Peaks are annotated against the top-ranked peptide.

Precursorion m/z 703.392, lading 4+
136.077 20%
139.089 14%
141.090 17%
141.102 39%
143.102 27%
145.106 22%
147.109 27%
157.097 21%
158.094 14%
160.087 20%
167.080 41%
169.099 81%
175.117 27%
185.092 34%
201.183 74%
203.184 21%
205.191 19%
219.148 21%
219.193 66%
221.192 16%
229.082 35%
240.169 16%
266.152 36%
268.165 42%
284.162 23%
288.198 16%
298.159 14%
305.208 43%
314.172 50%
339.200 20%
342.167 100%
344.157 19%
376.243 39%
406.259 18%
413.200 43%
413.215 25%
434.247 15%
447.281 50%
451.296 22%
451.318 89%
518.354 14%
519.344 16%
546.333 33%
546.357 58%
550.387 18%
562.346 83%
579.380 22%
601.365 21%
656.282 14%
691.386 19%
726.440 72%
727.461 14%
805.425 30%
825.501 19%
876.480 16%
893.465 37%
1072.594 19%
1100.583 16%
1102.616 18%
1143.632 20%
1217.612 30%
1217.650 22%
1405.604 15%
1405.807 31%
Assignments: 451.318 (y1) | 579.380 (y2) | 726.440 (y3) | 825.501 (y4) | 229.082 (b2) | 342.167 (b3) | 413.200 (b4) | 656.282 (b6) | 1217.650 (b8) | 562.346 (y2-17) | 314.172 (a3) | 266.152 (int(PSV-18)) | 268.165 (int(PAV)) | 284.162 (int(PSV)) | 339.200 (int(PAVA))
Proposed sequence: (+42.01)-ADLANEEK(+304.21)PAVAPSVFVFQK(+304.21) (very likely, 90%)
Modifications: acetylation on the N-terminus, an iTRAQ 8-plex tag on K8 and an iTRAQ 8-plex tag on K20
Molecular formula: C115[13C]14H204N30[15N]2O37
Calculated monoisotopic mass: 2809.5476 Da
Share of listed intensity explained: 34%
Source protein: Ran-binding protein 3 (Ranbp3, Q9CT10)
Protein positions: 2-21
Species: Mus musculus
Order not fixed by the main ion series: A1-D2, N5-E6, E7-K8, P9-F16

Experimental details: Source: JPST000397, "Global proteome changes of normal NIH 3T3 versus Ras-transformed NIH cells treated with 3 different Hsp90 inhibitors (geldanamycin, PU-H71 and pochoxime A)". The biological source of the sample is Mus musculus. Recorded for this sample: material: cultured fibroblast cells; time: 24 h treatment; medium: DMEM with 10% fetal bovine serum; mixed in run: normal NIH-3T3 and Ras-transformed NIH-3T3 cells treated with vehicle (DMSO), geldanamycin, PU-H71 or pochoxime A. Protease used: trypsin. Instrument of acquisition: TripleTOF 5600.